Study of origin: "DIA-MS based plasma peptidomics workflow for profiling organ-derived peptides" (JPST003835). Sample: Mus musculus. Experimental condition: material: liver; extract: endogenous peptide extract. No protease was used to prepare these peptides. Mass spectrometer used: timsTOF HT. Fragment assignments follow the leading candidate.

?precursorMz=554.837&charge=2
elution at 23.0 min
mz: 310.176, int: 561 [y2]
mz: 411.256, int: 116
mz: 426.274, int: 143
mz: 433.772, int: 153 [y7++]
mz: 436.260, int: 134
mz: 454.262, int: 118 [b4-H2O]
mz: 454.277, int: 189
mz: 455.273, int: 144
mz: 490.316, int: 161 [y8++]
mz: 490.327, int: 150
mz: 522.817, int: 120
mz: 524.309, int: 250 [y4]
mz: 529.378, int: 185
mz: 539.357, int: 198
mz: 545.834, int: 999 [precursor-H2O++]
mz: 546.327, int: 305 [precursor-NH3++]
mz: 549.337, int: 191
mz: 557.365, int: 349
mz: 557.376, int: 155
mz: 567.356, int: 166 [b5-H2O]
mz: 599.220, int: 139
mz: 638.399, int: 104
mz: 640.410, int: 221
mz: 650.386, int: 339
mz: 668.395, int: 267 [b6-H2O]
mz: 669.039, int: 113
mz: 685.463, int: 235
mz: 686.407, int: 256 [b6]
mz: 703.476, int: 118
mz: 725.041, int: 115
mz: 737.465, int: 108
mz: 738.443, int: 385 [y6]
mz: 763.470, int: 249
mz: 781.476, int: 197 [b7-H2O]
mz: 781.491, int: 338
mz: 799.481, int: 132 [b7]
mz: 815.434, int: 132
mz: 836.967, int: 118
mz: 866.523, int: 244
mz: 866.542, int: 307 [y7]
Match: EIKTITIKY (very strong)
Calculated monoisotopic mass: 1107.6540 Da
Matched intensity: 48%
Bond coverage: 6 of 8
Source protein: 2-aminomuconic semialdehyde dehydrogenase (Aldh8a1, Q8BH00)
Residues: 479-487
Organism: Mus musculus
Measured neutral mass: 1107.659 Da